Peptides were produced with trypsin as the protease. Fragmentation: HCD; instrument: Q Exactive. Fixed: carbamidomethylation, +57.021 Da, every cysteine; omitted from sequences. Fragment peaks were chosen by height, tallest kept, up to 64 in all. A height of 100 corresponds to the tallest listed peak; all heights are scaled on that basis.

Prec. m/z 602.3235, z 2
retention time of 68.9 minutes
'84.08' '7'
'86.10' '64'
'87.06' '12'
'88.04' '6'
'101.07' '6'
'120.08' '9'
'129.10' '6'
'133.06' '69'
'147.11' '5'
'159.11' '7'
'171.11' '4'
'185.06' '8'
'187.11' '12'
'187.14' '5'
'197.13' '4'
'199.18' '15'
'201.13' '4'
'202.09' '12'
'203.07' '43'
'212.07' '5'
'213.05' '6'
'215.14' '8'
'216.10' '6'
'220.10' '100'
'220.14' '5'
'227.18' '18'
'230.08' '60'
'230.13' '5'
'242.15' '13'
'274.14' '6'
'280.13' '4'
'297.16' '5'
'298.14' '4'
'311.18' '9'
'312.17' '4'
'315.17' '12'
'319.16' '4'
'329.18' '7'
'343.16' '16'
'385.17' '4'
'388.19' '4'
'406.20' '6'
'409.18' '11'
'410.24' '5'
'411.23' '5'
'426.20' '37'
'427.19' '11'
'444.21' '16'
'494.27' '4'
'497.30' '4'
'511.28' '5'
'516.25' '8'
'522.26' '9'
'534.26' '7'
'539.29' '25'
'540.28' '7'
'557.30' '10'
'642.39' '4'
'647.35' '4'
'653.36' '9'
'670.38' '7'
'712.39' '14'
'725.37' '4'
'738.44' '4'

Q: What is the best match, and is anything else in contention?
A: DNITLLQSVSN
Assignment confidence: almost certain, 99%
Also possible: none

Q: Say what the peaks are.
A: y1 at 133.06; y2 at 220.10; y3 at 319.16; y4 at 406.20; y5 at 534.26; y6 at 647.35; b2 at 230.08; b3 at 343.16; b4 at 444.21; b5 at 557.30; b6 at 670.38; y2-NH3 at 203.07; y4-H2O at 388.19; y5-H2O at 516.25; b2-H2O at 212.07; b2-NH3 at 213.05; b4-H2O at 426.20; b4-NH3 at 427.19; b5-H2O at 539.29; b5-NH3 at 540.28; b6-NH3 at 653.36; a1 at 88.04; a2 at 202.09; a3 at 315.17; a6 at 642.39; internal SV-CO at 159.11; internal SV at 187.11; internal IT-CO at 187.14; internal IT-H2O at 197.13; internal LL-CO at 199.18; internal IT at 215.14; internal QS at 216.10; internal LL at 227.18; internal LQ at 242.15; internal SVS at 274.14; internal NIT-H2O at 311.18; internal NIT at 329.18; L/I immonium at 86.10; N immonium at 87.06; Q immonium at 101.07

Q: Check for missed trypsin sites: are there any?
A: Zero.

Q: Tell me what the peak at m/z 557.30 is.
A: m/z 557.30 is identified as b5, representing the first 5 residues (DNITL), charge 1+.